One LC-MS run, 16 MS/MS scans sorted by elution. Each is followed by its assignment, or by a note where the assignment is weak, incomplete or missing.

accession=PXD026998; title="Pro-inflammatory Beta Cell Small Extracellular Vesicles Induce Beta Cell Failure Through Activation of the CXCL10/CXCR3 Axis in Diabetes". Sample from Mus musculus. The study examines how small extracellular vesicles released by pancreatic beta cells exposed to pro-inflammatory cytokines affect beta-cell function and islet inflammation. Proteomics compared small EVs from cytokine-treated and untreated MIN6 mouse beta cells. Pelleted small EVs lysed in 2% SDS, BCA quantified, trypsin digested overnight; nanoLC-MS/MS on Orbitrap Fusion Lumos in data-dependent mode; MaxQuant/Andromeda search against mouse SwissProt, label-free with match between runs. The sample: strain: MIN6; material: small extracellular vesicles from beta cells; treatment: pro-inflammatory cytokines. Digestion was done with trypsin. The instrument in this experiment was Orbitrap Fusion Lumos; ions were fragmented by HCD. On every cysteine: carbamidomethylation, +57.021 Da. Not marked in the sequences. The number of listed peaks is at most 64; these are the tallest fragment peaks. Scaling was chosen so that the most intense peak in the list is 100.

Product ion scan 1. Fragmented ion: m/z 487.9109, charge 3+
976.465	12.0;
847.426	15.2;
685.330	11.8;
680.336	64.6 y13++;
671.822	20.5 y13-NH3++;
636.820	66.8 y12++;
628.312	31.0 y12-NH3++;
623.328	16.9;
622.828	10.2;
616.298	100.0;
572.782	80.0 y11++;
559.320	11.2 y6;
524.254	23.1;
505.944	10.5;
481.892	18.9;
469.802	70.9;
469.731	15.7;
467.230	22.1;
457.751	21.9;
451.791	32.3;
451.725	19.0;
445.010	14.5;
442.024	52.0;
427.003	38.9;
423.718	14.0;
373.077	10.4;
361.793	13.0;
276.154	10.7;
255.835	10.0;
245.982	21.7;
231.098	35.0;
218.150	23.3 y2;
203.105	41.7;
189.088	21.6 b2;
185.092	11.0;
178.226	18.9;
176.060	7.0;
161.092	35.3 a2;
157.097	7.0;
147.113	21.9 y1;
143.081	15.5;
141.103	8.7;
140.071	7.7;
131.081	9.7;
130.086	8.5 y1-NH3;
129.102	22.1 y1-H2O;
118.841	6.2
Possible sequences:
#1 TSQNREGEANGVAK via the M+1 peak	0.90

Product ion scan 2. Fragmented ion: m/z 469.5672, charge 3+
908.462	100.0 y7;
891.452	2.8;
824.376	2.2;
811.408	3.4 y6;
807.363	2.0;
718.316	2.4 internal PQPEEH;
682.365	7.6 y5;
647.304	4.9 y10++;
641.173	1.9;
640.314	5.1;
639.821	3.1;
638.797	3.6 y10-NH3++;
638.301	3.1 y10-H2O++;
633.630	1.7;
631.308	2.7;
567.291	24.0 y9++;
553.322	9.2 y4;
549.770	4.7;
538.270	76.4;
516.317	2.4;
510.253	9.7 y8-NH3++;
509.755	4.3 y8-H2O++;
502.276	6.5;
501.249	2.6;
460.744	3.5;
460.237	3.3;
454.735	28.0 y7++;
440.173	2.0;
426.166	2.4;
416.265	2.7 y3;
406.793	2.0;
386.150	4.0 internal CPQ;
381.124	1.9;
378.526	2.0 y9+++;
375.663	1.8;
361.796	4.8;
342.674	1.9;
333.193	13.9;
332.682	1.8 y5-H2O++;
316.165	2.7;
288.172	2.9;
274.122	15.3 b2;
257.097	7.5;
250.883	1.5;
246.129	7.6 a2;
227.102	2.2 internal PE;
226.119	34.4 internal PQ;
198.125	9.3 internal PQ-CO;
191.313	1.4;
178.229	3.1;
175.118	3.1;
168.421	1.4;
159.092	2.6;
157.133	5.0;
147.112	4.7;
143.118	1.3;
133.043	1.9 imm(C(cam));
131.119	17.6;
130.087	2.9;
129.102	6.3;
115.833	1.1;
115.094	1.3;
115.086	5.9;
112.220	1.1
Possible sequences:
#1 ICPQPEEHRIQ	0.99

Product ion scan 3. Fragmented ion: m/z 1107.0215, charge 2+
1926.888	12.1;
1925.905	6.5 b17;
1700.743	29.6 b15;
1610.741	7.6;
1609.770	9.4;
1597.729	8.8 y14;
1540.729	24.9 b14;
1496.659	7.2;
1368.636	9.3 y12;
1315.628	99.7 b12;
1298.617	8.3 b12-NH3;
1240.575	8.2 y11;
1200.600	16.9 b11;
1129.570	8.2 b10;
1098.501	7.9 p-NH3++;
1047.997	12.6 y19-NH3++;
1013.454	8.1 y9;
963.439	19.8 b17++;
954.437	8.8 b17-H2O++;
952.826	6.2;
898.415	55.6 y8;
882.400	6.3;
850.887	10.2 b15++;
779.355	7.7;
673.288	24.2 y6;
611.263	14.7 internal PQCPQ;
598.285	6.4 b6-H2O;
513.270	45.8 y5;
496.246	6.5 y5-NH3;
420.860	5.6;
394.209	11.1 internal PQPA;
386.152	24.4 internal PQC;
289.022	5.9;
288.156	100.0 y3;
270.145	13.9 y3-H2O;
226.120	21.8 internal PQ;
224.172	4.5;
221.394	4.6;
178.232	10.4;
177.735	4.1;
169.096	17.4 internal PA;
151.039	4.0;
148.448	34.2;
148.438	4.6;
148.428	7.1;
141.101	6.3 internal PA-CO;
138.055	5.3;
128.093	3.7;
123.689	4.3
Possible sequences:
#1 TSQGLETQQRADPQCPQPAT	0.90

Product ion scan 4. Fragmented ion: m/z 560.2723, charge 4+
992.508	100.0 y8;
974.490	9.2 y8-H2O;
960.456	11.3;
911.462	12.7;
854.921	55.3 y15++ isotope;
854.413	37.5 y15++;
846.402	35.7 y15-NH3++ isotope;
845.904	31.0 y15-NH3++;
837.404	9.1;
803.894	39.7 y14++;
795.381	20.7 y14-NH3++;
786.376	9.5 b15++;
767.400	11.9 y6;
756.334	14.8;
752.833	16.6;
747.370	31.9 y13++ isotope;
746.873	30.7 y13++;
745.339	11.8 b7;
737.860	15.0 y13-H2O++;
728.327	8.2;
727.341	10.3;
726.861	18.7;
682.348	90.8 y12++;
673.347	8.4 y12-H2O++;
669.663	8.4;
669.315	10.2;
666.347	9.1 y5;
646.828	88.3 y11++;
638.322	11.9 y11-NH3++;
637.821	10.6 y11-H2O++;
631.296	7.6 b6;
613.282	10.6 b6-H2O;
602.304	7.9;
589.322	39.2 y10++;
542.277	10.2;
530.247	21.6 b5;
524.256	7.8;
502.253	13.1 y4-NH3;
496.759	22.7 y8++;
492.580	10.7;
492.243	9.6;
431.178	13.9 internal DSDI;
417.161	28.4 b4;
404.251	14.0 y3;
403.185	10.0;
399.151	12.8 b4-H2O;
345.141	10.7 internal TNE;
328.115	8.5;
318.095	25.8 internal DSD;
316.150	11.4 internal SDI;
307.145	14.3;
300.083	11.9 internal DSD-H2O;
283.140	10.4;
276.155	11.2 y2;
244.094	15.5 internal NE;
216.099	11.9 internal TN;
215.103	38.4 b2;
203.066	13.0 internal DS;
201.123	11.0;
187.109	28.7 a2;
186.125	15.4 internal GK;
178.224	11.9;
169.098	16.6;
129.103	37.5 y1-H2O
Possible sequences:
#1 VDSDITNEADGKPQTFDKEK via the M+1 peak	0.99

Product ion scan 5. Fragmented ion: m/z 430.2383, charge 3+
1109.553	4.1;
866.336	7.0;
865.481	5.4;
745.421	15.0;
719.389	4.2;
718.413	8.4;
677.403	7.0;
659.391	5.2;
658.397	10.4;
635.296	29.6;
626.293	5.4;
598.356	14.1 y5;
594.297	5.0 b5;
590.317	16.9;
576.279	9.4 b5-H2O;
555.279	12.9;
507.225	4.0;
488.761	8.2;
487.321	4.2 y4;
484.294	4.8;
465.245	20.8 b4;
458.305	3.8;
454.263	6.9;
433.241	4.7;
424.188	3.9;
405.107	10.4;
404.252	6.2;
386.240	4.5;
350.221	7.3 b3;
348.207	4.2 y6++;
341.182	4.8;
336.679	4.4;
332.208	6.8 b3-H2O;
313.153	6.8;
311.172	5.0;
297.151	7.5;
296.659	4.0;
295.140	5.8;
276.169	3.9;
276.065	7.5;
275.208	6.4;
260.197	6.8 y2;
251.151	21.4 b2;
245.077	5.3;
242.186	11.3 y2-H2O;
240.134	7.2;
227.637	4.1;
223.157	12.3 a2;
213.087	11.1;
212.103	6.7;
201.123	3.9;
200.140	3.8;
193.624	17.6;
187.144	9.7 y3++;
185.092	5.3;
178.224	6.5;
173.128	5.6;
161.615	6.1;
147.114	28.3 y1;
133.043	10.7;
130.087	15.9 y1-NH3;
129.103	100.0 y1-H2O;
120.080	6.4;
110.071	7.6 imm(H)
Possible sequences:
#1 HLVDEPQ(-nh3)NLIK	0.35
#2 HLVDEPQN(-nh3)LIK	0.05
#3 none of these	0.60

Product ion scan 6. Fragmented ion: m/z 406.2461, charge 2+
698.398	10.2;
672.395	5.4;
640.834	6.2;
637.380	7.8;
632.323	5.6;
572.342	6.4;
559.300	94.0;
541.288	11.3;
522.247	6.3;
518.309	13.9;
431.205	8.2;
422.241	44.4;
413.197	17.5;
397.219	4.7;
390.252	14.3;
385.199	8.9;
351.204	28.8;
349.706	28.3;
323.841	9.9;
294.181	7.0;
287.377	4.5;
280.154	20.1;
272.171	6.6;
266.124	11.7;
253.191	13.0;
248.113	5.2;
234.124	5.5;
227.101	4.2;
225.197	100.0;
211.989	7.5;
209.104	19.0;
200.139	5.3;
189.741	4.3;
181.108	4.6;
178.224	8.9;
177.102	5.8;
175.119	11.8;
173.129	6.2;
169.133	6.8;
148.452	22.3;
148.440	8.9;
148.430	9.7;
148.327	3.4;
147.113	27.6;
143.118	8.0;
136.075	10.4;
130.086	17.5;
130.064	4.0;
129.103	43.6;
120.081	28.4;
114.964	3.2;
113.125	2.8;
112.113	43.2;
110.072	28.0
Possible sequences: none found

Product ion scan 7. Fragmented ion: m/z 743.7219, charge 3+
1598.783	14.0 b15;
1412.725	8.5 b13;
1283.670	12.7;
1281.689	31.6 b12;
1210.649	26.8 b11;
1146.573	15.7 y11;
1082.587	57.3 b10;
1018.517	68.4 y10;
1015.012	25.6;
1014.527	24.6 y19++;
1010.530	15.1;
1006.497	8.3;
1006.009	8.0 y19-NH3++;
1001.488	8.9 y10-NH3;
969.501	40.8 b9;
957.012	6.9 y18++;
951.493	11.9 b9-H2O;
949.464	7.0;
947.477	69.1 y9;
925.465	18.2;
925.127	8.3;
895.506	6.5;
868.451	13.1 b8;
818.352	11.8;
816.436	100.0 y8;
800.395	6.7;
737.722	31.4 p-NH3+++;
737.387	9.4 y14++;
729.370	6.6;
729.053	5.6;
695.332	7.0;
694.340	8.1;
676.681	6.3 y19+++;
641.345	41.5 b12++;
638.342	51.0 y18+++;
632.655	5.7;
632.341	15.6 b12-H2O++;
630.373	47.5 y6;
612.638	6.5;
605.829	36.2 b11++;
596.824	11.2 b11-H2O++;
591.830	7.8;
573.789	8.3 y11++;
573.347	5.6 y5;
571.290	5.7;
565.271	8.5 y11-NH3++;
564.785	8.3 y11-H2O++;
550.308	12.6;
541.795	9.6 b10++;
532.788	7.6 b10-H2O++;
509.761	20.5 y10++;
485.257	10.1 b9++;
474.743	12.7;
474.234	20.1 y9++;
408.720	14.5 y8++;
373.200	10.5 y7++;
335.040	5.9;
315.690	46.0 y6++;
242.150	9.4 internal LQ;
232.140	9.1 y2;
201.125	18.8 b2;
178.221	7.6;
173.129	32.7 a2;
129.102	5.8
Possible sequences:
#1 TVDGPRELTLQAMADGVNKGR via the M+1 peak	0.99

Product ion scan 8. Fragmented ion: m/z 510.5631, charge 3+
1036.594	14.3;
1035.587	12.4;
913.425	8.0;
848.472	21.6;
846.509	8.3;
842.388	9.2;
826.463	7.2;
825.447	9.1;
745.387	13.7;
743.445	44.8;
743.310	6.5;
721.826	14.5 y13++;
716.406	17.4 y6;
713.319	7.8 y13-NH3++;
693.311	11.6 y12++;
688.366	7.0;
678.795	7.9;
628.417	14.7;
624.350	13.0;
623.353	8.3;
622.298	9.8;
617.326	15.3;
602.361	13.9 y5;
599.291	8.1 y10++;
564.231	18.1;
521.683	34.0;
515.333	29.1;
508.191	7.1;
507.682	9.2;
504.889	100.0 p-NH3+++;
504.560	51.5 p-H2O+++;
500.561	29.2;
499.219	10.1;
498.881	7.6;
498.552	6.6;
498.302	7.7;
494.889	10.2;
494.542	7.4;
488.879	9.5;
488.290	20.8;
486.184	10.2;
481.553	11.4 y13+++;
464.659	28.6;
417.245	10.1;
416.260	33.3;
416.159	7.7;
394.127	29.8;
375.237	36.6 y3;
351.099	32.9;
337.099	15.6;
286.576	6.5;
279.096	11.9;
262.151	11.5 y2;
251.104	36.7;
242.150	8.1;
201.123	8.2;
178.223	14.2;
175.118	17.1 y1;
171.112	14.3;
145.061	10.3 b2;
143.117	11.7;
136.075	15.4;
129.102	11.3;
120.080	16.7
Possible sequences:
#1 SGGMSNELNNIISR, carrying a calcium ion in place of two protons (+37.947 Da) at an undetermined site	0.90

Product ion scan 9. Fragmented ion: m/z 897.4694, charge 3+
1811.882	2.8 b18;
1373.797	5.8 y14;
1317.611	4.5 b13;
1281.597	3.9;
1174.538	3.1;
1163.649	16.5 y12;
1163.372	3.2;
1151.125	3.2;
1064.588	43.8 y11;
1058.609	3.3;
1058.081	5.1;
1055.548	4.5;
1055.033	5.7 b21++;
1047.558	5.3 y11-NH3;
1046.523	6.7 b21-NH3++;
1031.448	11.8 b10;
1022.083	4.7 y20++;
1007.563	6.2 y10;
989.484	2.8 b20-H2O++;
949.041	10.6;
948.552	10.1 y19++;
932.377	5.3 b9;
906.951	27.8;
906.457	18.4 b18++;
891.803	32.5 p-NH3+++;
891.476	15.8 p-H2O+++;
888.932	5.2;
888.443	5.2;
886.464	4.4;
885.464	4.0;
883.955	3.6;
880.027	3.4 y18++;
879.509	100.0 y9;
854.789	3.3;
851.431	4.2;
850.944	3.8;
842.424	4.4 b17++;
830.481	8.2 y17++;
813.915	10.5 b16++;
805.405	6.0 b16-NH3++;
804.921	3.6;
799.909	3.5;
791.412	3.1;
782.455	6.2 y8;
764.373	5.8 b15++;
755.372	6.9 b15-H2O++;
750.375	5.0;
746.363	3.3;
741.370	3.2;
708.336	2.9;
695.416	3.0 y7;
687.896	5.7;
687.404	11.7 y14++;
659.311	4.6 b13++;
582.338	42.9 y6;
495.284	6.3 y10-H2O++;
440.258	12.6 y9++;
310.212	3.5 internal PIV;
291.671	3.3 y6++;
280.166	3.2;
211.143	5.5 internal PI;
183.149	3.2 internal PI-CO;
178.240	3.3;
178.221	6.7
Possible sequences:
#1 ESSSGEAFHVGKTPIVGQPSIPGGPVR	0.90

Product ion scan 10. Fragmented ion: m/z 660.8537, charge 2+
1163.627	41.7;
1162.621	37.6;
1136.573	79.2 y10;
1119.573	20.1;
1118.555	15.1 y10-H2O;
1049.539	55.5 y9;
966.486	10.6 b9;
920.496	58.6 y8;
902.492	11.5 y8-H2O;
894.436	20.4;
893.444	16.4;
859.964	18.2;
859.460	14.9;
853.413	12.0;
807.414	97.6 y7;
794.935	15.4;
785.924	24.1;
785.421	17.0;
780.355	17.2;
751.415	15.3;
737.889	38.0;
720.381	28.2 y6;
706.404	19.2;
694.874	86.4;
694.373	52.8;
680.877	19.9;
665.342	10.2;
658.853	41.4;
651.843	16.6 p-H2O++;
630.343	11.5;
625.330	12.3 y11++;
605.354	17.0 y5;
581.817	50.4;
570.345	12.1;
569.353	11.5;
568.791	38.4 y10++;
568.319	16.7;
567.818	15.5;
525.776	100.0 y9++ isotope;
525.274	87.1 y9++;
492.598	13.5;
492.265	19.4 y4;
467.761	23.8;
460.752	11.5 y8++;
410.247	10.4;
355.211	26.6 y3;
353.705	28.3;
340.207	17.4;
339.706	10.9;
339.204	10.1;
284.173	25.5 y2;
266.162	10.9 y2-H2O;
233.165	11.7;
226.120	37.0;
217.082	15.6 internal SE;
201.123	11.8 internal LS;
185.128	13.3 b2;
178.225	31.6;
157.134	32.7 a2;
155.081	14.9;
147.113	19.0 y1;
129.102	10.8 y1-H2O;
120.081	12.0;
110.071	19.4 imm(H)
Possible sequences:
#1 ALSELSDLHAHK	0.99

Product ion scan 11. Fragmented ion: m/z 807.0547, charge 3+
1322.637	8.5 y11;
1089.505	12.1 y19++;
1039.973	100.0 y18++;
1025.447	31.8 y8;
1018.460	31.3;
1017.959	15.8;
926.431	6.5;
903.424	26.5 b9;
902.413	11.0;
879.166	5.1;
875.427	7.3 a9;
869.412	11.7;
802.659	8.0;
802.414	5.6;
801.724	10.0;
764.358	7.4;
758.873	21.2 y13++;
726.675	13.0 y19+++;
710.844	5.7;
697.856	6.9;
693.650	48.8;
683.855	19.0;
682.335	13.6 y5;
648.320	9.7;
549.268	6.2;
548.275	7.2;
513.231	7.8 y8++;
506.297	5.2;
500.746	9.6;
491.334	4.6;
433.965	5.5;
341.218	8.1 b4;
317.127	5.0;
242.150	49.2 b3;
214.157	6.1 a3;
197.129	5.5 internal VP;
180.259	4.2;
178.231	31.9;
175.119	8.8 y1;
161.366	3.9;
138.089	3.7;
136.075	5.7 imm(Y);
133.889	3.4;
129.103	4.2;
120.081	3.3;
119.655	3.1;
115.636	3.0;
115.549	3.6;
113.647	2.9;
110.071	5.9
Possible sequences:
#1 GAIVPAQEVPPPTVPMDYSWAR + a calcium ion in place of two protons (+37.947 Da) (site open)	0.40
#2 none of these	0.60

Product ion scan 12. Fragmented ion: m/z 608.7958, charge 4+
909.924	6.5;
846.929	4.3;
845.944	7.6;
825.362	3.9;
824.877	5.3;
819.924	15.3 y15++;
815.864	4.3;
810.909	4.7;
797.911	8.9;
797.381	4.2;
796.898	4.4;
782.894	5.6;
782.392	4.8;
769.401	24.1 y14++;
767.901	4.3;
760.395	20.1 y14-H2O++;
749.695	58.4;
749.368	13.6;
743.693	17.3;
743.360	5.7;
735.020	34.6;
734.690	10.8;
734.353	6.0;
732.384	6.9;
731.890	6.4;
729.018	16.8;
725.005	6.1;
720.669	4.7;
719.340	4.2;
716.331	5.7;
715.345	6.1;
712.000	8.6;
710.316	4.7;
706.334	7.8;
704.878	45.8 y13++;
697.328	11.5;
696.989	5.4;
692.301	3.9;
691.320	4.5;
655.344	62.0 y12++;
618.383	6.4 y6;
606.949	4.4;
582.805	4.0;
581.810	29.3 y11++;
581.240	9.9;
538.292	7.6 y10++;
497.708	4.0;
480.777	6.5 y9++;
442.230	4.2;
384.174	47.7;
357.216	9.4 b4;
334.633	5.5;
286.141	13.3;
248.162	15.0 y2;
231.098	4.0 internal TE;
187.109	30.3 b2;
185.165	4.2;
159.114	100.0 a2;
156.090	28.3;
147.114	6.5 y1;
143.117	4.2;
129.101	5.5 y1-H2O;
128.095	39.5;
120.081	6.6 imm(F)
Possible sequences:
#1 SVLGDVGITEVFSDRADLSGITK plus an iron(III) ion in place of three protons (+52.911 Da), site not determined	0.90

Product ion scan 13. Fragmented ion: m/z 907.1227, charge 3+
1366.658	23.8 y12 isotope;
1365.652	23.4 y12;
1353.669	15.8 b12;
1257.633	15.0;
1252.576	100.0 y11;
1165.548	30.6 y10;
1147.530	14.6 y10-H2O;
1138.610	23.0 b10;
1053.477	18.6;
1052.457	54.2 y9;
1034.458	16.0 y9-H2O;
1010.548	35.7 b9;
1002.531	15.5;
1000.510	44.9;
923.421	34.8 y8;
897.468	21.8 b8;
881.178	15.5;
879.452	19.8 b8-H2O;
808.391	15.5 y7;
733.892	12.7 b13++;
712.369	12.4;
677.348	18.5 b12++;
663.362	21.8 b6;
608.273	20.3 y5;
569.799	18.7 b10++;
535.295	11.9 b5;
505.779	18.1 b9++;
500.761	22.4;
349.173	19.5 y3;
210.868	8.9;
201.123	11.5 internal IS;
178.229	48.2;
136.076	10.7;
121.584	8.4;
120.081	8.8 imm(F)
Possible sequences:
#1 ANHVLQSFLQSQISIEDSIMQSDK via the M+1 peak	0.99

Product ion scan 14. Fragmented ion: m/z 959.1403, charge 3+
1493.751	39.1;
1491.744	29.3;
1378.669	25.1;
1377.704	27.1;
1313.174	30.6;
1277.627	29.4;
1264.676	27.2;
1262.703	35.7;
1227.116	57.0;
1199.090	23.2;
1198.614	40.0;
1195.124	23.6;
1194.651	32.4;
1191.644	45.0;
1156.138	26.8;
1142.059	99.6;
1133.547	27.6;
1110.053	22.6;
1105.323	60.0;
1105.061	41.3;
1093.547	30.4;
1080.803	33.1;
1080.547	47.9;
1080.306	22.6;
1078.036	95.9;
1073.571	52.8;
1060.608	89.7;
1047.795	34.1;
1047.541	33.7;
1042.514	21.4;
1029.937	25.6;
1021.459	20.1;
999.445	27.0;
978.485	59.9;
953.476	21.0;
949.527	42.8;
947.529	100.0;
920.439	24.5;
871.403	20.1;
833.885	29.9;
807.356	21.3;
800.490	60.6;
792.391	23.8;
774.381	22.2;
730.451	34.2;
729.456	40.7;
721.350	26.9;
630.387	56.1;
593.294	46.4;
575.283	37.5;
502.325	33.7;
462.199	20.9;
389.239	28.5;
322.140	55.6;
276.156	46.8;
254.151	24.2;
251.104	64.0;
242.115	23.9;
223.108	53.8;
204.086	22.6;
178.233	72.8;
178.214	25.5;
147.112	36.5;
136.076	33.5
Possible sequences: no reliable match

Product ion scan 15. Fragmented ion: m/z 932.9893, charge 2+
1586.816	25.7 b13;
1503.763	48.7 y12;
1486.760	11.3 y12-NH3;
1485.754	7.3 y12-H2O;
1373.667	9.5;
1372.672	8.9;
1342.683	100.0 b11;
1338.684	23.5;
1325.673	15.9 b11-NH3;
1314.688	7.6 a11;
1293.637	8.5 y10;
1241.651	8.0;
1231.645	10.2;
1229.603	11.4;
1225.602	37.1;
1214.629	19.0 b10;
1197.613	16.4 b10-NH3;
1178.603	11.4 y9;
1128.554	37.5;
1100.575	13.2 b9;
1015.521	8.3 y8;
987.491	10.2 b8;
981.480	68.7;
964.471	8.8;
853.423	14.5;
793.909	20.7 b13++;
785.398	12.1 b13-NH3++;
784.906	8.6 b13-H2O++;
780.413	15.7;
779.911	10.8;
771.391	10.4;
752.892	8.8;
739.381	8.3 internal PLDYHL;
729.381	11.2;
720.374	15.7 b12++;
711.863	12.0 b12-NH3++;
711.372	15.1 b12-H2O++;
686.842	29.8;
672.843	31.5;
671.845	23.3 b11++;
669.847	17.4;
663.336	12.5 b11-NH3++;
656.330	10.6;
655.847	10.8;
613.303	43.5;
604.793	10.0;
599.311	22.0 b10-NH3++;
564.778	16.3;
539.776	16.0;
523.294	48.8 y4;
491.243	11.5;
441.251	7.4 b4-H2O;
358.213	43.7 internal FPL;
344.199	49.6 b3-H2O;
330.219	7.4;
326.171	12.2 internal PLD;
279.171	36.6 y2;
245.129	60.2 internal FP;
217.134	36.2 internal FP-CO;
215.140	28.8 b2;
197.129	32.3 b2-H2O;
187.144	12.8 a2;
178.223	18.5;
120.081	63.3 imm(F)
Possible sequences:
#1 LTFPLDYHLNQPFLF	0.50
#2 LTFPLDYHLNQPFIF	0.50

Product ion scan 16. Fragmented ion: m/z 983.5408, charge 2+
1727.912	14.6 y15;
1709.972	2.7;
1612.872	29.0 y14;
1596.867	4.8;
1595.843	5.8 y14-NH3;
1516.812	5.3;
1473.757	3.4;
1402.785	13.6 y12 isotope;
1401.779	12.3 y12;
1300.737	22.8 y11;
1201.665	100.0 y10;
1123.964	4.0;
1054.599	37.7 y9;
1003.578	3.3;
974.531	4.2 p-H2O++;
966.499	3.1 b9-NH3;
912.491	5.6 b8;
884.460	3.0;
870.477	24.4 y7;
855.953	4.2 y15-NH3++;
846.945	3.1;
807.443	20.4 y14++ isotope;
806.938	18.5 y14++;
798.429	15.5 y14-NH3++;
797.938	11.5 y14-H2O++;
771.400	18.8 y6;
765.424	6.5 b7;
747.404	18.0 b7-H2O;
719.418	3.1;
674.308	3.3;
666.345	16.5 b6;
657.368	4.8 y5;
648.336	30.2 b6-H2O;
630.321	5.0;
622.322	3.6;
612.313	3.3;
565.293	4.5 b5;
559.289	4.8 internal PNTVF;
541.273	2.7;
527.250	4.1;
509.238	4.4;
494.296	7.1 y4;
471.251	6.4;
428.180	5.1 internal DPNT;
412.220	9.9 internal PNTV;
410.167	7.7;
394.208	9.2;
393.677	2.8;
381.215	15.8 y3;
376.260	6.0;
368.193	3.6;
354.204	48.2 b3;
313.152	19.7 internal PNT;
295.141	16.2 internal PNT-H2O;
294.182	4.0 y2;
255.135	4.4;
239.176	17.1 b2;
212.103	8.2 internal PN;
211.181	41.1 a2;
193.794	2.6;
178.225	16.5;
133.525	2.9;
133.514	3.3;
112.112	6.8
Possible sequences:
#1 (+26)-VLDPNTVFALVNYISFK	0.85
#2 none of these	0.15